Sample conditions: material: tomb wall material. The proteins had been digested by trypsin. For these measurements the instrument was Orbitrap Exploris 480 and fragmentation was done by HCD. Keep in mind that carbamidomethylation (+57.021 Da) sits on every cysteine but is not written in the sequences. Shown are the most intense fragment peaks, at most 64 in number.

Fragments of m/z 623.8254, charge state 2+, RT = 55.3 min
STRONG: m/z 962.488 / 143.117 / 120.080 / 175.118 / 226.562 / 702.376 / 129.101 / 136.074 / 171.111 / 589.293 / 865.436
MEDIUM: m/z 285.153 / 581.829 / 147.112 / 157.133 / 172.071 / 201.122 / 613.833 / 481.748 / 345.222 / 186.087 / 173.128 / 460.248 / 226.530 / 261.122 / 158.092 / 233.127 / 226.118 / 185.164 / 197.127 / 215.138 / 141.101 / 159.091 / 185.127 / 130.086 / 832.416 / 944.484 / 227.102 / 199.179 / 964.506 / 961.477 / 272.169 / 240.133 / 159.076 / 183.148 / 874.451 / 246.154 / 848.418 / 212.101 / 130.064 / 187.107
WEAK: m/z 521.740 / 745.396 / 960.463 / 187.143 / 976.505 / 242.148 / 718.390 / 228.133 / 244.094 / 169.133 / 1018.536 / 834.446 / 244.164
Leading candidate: GLNPYIEDVAR [very high]
Mods: none
Mass error: +0.7 ppm
Intensity explained: 47%
Backbone bonds with an ion: 9 of 10
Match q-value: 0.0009
Measured neutral mass: 1245.636 Da
Residues whose order the peaks leave open: G1-L2
Ions assigned: imm Y = 136.074, a2 = 143.117, y1-NH3 = 158.092, b2 = 171.111, y1 = 175.118, NP internal = 212.101, LN internal = 228.133, PY-CO internal = 233.127, y2 = 246.154, PY internal = 261.122, b3 = 285.153, y3 = 345.222, y4 = 460.248, y8^2 = 481.748, y5 = 589.293, y6 = 702.376, y7 = 865.436, y8-H2O = 944.484, y8 = 962.488